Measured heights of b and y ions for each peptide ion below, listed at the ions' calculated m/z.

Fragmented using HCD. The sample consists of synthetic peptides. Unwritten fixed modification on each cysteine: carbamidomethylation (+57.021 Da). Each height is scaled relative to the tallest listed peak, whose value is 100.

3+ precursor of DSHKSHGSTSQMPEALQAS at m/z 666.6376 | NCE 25
106.0499 / 10 y1
177.0870 / 23 y2
305.1456 / 8 y3
340.1252 / 2 b3
418.2296 / 2 y4
468.2201 / 1 b4
469.2097 / 1 b9 2+
576.7551 / 10 b11 2+
642.2753 / 44 b12 2+
690.8017 / 3 b13 2+
715.3621 / 4 y7
755.3230 / 30 b14 2+
790.8416 / 100 b15 2+
847.3835 / 59 b16 2+
911.4128 / 47 b17 2+
946.9314 / 4 b18 2+
1283.5433 / 4 b12

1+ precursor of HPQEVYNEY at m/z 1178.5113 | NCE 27
235.1190 / 59 b2
311.1237 / 3 y2
363.1775 / 15 b3
425.1667 / 8 y3
492.2201 / 32 b4
588.2300 / 10 y4
591.2885 / 55 b5
687.2985 / 8 y5
754.3519 / 36 b6
816.3410 / 5 y6
868.3948 / 23 b7
944.3996 / 29 y7
997.4374 / 52 b8
1041.4524 / 100 y8

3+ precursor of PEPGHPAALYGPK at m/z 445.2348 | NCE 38
147.1128 / 25 y1
227.1026 / 43 b2
244.1656 / 52 y2
259.6215 / 5 b5 2+
301.1870 / 79 y3
343.6665 / 10 b7 2+
379.1850 / 11 b8 2+
408.7343 / 18 y8 2+
435.7271 / 3 b9 2+
464.2504 / 55 y4
477.2638 / 8 y9 2+
505.7745 / 2 y10 2+
518.2358 / 15 b5
554.3009 / 7 y11 2+
577.3344 / 18 y5
594.2958 / 3 b12 2+
648.3715 / 31 y6
719.4086 / 39 y7
816.4614 / 100 y8
953.5203 / 2 y9
1010.5418 / 4 y10